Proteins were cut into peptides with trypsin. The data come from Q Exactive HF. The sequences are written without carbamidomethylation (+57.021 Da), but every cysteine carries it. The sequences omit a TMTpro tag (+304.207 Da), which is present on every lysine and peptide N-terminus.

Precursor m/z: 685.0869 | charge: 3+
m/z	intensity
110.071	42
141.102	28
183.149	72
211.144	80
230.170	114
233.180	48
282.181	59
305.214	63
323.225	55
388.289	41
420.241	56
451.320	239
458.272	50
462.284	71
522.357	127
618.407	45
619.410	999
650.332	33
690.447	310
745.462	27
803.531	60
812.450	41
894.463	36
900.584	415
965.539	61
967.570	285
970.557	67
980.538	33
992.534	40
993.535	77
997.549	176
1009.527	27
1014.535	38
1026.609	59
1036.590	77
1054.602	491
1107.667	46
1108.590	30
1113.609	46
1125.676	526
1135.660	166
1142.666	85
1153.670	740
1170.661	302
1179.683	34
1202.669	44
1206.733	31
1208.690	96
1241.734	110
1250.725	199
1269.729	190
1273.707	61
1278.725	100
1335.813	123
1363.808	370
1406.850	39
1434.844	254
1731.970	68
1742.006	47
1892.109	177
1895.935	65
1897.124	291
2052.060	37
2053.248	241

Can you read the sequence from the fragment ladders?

Taking the precursor at m/z 685.0869 with its charge of 3+, we get a neutral mass of 2052.239 Da.

y ladder as read from the C-terminus, with water plus a proton (19.018) as the base:
y1 451.320: +432.302 = K(+304.21)
y2 522.357: +71.037 = A
y3 619.410: +97.053 = P
y4 690.447: +71.037 = A
y5 803.531: +113.084 = L/I
y6 900.584: +97.053 = P
MH+ exceeds the last y ion by 1152.66, corresponding to an unassigned stretch

b series, N-terminal residue first, counted from a proton (1.007):
b1 420.241: +419.234 = perhaps D, after taking off the terminal +304.21
b3 967.570: +547.329 = a gap consistent with D + K(+304.21)
b4 1054.602: +87.032 = S
b5 1153.670: +99.068 = V
b6 1250.725: +97.055 = P
b7 1363.808: +113.083 = L/I
b8 1434.844: +71.036 = A
From: last b ion; to: whole peptide (MH+ - H2O); difference: 600.39 = an unassigned stretch

Sequence with mass gaps: <419.234><547.329>SVPLAPAK. L = Leu or Ile.

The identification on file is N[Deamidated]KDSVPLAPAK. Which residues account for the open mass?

- [TMTpro]-N[Deamidated]: calculated 419.234, observed 419.234
- K[TMTpro]D: calculated 547.329, observed 547.329
The whole peptide comes to 2052.240 Da, against 2052.239 measured.

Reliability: secure
Peaks accounted for:
ion	m/z
int PL-CO	183.149
int PL	211.144
int PLA	282.181
tag ion	305.214
b1	420.241
y1	451.320
y2	522.357
y3	619.410
y4	690.447
y5	803.531
y6	900.584
b3	967.570
a4	1026.609
b4-H2O	1036.590
b4	1054.602
a5	1125.676
b5-H2O	1135.660
b5	1153.670
b6	1250.725
a7	1335.813
b7	1363.808
a8	1406.850
b8	1434.844
p	2053.248